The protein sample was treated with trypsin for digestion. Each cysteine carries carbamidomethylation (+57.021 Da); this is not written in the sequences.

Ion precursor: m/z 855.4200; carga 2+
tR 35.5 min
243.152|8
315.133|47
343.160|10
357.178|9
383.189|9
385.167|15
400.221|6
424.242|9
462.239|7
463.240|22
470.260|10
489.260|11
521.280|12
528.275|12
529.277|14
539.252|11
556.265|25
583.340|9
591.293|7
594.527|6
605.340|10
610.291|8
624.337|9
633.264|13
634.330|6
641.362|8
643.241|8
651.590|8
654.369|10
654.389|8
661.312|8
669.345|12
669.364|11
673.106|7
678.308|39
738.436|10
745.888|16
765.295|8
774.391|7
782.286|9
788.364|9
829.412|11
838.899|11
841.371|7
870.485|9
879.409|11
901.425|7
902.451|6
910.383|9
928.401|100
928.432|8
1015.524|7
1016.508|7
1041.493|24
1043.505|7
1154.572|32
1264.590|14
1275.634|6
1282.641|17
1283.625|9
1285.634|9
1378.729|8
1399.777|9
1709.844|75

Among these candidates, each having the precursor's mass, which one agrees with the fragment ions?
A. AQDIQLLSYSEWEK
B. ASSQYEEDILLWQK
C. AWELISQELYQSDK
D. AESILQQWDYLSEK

It's A: AQDIQLLSYSEWEK. How many b and y ions does each candidate match? 10 for A, 0 for B, 0 for C and 0 for D.

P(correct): 99%
Fragment assignments: 315.133 b3, 357.178 int. QDI, 462.239 y3, 470.260 int. DIQL, 528.275 a5, 539.252 b5-NH3, 556.265 b5, 641.362 a6, 669.364 b6, 678.308 y5, 841.371 y6, 910.383 y7-H2O, 928.401 y7, 1015.524 b9-NH3, 1041.493 y8, 1154.572 y9, 1282.641 y10, 1709.844 precursor